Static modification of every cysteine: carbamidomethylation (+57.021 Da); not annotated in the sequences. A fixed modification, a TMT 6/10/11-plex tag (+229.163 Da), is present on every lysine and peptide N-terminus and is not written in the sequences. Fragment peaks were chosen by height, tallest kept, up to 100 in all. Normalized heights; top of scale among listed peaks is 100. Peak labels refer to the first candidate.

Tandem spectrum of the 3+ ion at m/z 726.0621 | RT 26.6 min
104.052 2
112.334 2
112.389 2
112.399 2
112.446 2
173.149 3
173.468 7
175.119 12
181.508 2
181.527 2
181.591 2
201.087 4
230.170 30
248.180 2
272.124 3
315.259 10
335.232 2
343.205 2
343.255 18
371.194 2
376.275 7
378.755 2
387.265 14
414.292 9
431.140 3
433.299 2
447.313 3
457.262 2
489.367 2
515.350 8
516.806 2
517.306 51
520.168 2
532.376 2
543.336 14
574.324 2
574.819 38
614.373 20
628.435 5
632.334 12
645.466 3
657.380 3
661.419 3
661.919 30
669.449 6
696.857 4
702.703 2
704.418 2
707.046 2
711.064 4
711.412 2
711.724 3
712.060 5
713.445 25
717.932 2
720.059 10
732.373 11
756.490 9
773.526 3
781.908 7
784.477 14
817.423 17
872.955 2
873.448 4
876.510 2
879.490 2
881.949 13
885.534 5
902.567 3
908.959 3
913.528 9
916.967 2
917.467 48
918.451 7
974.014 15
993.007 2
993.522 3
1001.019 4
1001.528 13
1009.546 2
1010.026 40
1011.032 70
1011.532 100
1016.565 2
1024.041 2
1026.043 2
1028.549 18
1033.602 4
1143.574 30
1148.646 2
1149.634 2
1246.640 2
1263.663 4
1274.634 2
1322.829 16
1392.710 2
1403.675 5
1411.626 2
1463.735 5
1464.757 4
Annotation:
175.119  y1 +R
532.376  y2 +K
645.466  y3 +L
773.526  y4 +Q
387.265  y4++
902.567  y5 +E
1033.602  y6 +M
517.306  y6++
1148.646  y7 +D
574.819  y7++
1263.663  y8 +D
632.334  y8++
1392.710  y9 +E
696.857  y9++
1463.735  y10 +A
732.373  y10++
781.908  y11++ +V
817.423  y12++ +A
881.949  y13++ +E
917.467  y14++ +A
343.255  b1 +I
414.292  b2 +A
543.336  b3 +E
614.373  b4 +A
713.445  b5 +V
784.477  b6 +A
913.528  b7 +E
1028.549  b8 +D
1143.574  b9 +D
1274.634  b10 +M
1403.675  b11 +E
1001.528  b14++ +QLK
515.350  y2-NH3
628.435  y3-NH3
756.490  y4-NH3
378.755  y4-NH3++
885.534  y5-NH3
1016.565  y6-NH3
1246.640  y8-NH3
872.955  y13-H2O++
873.448  y13-NH3++
908.959  y14-NH3++
993.007  b14-NH3++
315.259  a1
720.059  p-H2O+++
201.087  internal AE
272.124  internal AEA
371.194  internal EQL
431.140  internal AEDD
104.052  Imm-M
230.170  tag ion
Putative peptide: IAEAVAEDDMEQLKR (prob. 0.99)
Monoisotopic mass: 2175.1611 Da
Share of listed intensity explained: 58%
Source protein: Ion transport domain-containing protein (CHLRE_09g390578v5, A0A2K3DE40)
Protein positions: 261-275
Species: Chlamydomonas reinhardtii
Precursor neutral mass: 2175.164 Da

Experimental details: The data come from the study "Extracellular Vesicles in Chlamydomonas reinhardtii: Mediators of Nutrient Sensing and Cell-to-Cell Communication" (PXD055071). The sample material stems from Chlamydomonas reinhardtii. Sample details: material: extracellular vesicles from culture medium. The digestion used trypsin. The measurements used Orbitrap Fusion as the mass spectrometer and HCD for fragmentation.